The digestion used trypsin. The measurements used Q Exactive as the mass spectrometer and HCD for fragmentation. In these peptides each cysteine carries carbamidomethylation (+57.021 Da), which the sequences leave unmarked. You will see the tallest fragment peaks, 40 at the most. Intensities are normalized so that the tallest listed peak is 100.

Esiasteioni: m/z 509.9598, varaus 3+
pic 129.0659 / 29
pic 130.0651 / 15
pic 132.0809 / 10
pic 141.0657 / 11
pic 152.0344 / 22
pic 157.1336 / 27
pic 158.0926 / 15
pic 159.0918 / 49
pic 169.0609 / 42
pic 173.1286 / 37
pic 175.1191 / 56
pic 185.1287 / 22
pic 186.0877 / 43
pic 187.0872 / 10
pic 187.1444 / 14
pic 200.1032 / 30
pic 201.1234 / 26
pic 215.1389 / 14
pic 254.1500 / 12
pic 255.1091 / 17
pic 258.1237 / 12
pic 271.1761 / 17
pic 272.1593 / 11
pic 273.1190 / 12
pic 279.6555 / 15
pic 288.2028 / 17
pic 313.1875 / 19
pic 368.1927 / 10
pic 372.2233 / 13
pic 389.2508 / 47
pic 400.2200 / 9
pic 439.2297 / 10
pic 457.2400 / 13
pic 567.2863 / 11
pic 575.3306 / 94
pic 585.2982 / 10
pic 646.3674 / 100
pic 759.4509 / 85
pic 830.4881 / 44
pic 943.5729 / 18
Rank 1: GQSLAQLALAWTLR - high, 99%
Mass error: +0.4 ppm; Backbone bonds with an ion: 11 of 13; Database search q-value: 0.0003; Order not fixed by the main ion series: G1-Q2, L4-A5
Annotated peaks: 157.1336 int(LA-CO), 158.0926 a2, 159.0918 immonium W, 169.0609 b2-NH3, 173.1286 int(SL-CO), 175.1191 y1, 185.1287 int(LA), 186.0877 b2, 187.1444 int(TL-CO), 200.1032 int(AQ), 201.1234 int(SL), 215.1389 int(TL), 254.1500 int(SLA-H2O), 255.1091 b3-H2O, 258.1237 int(AW), 271.1761 y2-NH3, 272.1593 int(SLA), 273.1190 b3, 279.6555 y4-NH3++, 288.2028 y2, 313.1875 int(LAQ), 368.1927 b4-H2O, 372.2233 y3-NH3, 389.2508 y3, 400.2200 int(QSLA), 439.2297 b5-H2O, 457.2400 b5, 567.2863 b6-H2O, 575.3306 y4, 585.2982 b6, 646.3674 y5, 759.4509 y6, 830.4881 y7, 943.5729 y8